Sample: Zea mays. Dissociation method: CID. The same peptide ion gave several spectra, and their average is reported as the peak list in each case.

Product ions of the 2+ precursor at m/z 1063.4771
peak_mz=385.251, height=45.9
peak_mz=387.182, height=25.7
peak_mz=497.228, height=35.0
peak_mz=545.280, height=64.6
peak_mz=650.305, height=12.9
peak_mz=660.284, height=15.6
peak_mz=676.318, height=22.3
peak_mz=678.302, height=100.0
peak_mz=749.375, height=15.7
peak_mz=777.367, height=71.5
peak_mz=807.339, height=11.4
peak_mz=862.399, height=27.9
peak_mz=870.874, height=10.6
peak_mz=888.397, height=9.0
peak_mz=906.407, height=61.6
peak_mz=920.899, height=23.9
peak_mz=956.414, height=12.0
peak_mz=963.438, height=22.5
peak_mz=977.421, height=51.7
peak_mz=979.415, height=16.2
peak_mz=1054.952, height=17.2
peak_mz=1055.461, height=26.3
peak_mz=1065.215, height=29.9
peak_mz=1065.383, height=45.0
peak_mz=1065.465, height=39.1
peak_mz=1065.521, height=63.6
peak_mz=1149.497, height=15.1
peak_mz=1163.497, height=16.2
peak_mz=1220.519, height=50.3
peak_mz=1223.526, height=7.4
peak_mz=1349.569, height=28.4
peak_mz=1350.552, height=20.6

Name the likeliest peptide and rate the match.
DVATQYVEGWDWMC(+57.02)PIR (0.99)

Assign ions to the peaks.
678.302 = b6; 777.367 = b7; 545.280 = y4; 906.407 = b8; 977.421 = y7; 1220.519 = y9; 385.251 = y3; 497.228 = b5-H2O; 1349.569 = y10; 862.399 = y6; 1055.461 = p-NH3 2+ isotope; 387.182 = b4; 920.899 = y14 2+; 963.438 = b9; 676.318 = y5; 1350.552 = y10 isotope; 1054.952 = p-NH3 2+; 1163.497 = y8; 749.375 = a7; 660.284 = b6-H2O; 1149.497 = b10; 650.305 = a6; 956.414 = y15 2+; 888.397 = b8-H2O

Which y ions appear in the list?
y3, y4, y5, y6, y7, y8, y9, y10, y14 and y15.